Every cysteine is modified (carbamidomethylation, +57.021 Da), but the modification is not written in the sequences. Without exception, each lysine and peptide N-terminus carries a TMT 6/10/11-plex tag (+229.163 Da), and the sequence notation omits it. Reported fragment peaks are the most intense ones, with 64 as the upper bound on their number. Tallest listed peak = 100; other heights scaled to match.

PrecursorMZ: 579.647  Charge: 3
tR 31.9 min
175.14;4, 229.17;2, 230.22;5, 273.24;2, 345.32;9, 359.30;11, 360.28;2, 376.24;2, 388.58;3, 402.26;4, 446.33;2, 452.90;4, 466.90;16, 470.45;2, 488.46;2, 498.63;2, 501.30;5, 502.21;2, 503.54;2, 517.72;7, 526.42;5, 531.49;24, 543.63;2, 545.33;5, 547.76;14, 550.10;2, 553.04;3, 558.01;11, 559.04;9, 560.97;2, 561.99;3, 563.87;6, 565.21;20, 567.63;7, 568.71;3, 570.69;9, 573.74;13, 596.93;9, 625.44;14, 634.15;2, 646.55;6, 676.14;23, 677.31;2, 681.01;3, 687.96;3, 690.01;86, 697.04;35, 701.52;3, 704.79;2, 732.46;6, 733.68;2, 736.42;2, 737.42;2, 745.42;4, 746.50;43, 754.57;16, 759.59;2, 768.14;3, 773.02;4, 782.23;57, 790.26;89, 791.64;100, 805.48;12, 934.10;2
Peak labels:
ion	m/z
y1	175.14
b1	345.32
y3	359.30
y3 M+1	360.28
b4²⁺	466.90
b5²⁺	531.49
y5	545.33
prec-H2O³⁺	573.74
b6²⁺	596.93
b7²⁺	625.44
y9²⁺	646.55
b8²⁺	690.01
y10²⁺	697.04
b9²⁺	746.50
b10²⁺	782.23
y7	805.48
Peptide candidates: {"DTKEEMGELAR": "99%"}
Modified residues: only the fixed ones; Elemental formula: C67[13C]8H127N17[15N]2O25S; Calculated monoisotopic mass: 1735.9180 Da; Matched intensity: 46%; Protein match: Unconventional myosin-XVIIIa (MYO18A, Q92614); Species: Homo sapiens; Measured neutral mass: 1735.919 Da

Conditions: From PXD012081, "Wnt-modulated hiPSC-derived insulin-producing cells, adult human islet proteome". Derived from Homo sapiens. Peptides were produced with trypsin as the protease. The mass spectrometer used was Orbitrap Fusion, with CID as the fragmentation method. Low-resolution MS/MS; allow 0.5 m/z on fragment masses.